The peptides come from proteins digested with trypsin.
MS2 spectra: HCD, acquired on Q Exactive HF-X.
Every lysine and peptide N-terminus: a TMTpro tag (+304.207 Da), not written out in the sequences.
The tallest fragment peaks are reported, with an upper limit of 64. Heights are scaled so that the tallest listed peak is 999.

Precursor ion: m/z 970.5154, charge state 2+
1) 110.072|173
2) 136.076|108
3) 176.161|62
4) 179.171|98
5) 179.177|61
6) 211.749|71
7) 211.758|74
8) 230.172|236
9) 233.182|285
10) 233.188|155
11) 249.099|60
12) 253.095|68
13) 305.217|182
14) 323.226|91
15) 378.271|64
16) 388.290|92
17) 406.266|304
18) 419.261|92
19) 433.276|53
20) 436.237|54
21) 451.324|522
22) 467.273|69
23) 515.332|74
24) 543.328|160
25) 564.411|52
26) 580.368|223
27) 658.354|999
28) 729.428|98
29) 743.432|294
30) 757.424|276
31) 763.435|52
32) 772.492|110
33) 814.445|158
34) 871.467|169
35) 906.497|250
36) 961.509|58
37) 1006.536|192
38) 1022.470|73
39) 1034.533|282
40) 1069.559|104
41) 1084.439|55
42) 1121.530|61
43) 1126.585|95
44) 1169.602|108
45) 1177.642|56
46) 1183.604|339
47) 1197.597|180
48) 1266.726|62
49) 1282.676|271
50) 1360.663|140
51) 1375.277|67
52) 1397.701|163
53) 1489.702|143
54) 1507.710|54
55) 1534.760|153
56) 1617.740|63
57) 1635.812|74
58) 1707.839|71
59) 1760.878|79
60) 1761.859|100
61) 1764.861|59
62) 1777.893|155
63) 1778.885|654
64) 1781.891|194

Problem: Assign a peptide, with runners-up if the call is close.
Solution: THDVGGYYYEK
Certainty: confident, 99%

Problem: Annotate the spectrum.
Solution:
immonium H 110.072
immonium Y 136.076
int. HD 253.095
whole tag 305.217
a1 378.271
b1 406.266
b6^2 436.237
y1 451.324
a2 515.332
b2 543.328
y2 580.368
b3 658.354
a4 729.428
y3 743.432
b4 757.424
b5 814.445
b6 871.467
y4 906.497
precursor-18^2 961.509
a7 1006.536
b7 1034.533
y5 1069.559
y6 1126.585
a8 1169.602
y7 1183.604
b8 1197.597
y8 1282.676
b9 1360.663
y9 1397.701
b10 1489.702
y10 1534.760

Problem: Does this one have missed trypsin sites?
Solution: Zero missed sites.

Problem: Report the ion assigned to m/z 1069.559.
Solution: m/z 1069.559: y5, the last 5 residues (YYYEK), charge 1+.

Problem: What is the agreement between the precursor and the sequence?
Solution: That is an error of +9.8 ppm, since the calculated m/z is 970.5059.

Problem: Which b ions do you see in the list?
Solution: b1, b2, b3, b4, b5, b6, b7, b8, b9 and b10.